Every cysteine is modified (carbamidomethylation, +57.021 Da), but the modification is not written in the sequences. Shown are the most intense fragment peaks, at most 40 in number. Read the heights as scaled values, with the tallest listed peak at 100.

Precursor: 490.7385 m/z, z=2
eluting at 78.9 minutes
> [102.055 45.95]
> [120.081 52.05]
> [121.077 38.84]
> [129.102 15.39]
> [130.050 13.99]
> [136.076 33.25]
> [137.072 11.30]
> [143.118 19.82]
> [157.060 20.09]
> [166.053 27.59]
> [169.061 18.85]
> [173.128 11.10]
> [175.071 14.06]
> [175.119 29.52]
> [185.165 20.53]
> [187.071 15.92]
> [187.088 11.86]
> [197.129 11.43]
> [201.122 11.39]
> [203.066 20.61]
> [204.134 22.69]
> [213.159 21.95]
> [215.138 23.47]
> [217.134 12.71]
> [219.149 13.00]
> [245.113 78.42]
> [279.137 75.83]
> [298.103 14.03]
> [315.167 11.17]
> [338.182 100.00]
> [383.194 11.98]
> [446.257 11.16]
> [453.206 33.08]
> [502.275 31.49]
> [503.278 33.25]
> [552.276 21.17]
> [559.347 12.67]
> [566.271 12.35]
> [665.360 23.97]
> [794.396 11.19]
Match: EGELVDYR [almost certain, 99%]
Mods: none; Mass error: +1.4 ppm; Matched intensity: 34%; Cleavages seen: 6 of 7; Source protein: 4-hydroxy-3-methylbut-2-en-1-yl diphosphate synthase (ferredoxin), chloroplastic (LOC112296118, A0A2K1IYN5); Location: 408-415; Organism: Physcomitrium patens; Neutral mass: 979.462 Da
What each peak is: [(102.06, "a1"), (136.08, "immonium Y"), (169.06, "b2-H2O"), (175.12, "y1"), (187.07, "b2"), (298.10, "b3-H2O"), (338.18, "y2"), (453.21, "y3"), (552.28, "y4"), (665.36, "y5"), (794.40, "y6")]

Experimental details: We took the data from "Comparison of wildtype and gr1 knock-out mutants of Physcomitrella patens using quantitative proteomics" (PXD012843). The sample material stems from Physcomitrium patens. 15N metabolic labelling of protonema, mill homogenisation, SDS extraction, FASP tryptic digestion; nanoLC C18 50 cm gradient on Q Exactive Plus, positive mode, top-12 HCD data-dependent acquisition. Recorded for this sample: material: protonema; treatment: high light; time: 1 h; mixed genotypes: wild type background (plastid roGFP2 sensor line) and gr1 knockout. The protein sample was treated with trypsin for digestion. Ions fragmented via HCD.